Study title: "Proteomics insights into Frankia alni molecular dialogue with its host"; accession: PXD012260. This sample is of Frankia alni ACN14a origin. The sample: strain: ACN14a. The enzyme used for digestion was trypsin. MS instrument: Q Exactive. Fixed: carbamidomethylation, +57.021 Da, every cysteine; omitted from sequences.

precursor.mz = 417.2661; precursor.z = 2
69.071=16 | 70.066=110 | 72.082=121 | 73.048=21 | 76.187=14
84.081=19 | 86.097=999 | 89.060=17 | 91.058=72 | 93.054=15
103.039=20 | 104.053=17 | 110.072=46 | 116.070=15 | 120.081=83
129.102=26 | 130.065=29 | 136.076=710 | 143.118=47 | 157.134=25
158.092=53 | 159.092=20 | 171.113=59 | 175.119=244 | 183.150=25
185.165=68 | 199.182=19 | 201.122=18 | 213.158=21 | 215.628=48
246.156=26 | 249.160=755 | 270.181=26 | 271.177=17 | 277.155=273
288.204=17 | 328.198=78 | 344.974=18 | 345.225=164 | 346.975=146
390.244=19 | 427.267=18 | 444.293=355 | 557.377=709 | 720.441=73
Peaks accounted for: y1 +R (175.12), y2 +L (288.20), y3 +G (345.23), y4 +V (444.29), y5 +L (557.38), y6 +Y (720.44), b2 +LY (277.16), b3 +L (390.24), y1-NH3 (158.09), y2-NH3 (271.18), y3-NH3 (328.20), y4-NH3 (427.27), a2 (249.16), int. GL-CO (143.12), int. GL (171.11), int. LV-CO (185.17), int. LV (213.16), int. LVG (270.18), imm(V) (72.08), imm(L/I) (86.10), imm(Y) (136.08)
Putative peptide: LYLVGLR (very strong, 99%)
Modified residues: none
Formula: C40H68N10O9
Precursor mass error: +0.7 ppm
Share of listed intensity explained: 85%
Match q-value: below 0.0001
From protein: Transcriptional regulator (FRAAL1755, Q0RPX2)
Species: Frankia alni
Residues whose order the peaks leave open: none